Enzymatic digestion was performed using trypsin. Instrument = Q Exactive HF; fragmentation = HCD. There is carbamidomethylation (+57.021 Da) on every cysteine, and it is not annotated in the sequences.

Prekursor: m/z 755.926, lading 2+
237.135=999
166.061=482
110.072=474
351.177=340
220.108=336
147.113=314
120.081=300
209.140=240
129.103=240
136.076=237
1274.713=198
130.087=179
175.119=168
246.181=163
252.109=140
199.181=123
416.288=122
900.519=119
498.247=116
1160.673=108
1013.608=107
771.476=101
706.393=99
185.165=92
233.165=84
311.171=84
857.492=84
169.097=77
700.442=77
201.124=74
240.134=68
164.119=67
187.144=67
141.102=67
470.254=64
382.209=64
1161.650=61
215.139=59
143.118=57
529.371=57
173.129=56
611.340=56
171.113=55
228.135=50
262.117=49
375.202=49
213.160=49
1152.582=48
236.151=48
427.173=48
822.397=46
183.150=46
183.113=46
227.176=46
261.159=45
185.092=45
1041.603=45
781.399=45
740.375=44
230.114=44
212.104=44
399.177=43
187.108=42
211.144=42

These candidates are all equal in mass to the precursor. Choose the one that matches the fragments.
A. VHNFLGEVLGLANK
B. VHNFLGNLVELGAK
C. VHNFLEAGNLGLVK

Answer: C
Count the b and y ions that match: 11 for A, 10 for B and 17 for C.

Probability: 99%
Annotated peaks:
mz,ion
237.14,b2
110.07,imm. H
351.18,b3
147.11,y1
120.08,imm. F
209.14,a2
129.10,y1-H2O
1274.71,y12
130.09,y1-NH3
246.18,y2
252.11,int(HN)
416.29,y4
900.52,y9
498.25,b4
1160.67,y11
1013.61,y10
771.48,y8
706.39,y13^2+
185.17,int(LV-CO)
233.17,int(FL-CO)
700.44,y7
470.25,a4
143.12,int(LG-CO)
529.37,y5
611.34,b5
171.11,int(LG)
228.14,int(NL)
262.12,int(NF)
375.20,int(NFL)
213.16,int(LV)
1152.58,b11
261.16,int(FL)
740.38,b6
399.18,int(HNF)